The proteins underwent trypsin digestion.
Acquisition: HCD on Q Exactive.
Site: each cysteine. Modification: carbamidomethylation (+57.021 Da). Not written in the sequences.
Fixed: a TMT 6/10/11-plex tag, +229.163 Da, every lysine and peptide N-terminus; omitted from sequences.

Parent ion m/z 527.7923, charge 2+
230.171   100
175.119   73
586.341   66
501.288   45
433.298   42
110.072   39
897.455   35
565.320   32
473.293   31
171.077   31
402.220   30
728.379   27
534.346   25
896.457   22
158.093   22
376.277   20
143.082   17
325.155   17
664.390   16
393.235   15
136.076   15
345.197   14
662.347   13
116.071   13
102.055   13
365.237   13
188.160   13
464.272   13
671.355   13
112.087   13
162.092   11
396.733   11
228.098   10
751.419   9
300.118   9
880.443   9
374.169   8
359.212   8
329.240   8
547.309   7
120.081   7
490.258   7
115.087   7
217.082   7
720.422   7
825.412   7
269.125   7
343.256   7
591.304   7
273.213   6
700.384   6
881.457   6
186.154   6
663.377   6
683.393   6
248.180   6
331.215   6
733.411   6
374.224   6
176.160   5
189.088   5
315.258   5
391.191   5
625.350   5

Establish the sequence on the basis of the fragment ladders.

Precursor m/z 527.7923, charge 2+, neutral mass 1053.570 Da.

y series from the C-terminal end, starting value H2O + H+ (19.018):
y1 175.119: +156.101 = R
y3 391.191: +216.072 = tentatively D + T, or E + S, order unknown
y4 490.258: +99.067 = V
y5 591.304: +101.046 = T
y6 662.347: +71.043 = A
Step from the final y ion to the whole peptide (MH+): 392.23 = Y with the terminal +229.16

b ions: N-terminus first, starting mass one proton (1.007):
b1 393.235: +392.228 = Y with the terminal +229.16
b2 464.272: +71.037 = A
b3 565.320: +101.048 = T
b4 664.390: +99.070 = V
b5 751.419: +87.029 = S
(MH+ - H2O) less the final b ion: 285.15 = tentatively E + R, or V + W, order unknown

Given the precursor mass, the b ion at 751.419 and the y ion at 175.119 break bonds that are 129.05 apart: E

This spectrum was matched to YATVSER, which has a computed mass of 1053.566 Da.

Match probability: 99%
Peaks accounted for: 102.055 is imm(E), 112.087 is imm(R-NH3), 136.076 is imm(Y), 158.093 is y1-NH3+, 175.119 is y1+, 230.171 is whole tag, 365.237 is a1+, 374.169 is y3-NH3+, 391.191 is y3+, 393.235 is b1+, 464.272 is b2+, 490.258 is y4+, 547.309 is b3-H2O+, 565.320 is b3+, 591.304 is y5+, 662.347 is y6+, 664.390 is b4+, 733.411 is b5-H2O+, 751.419 is b5+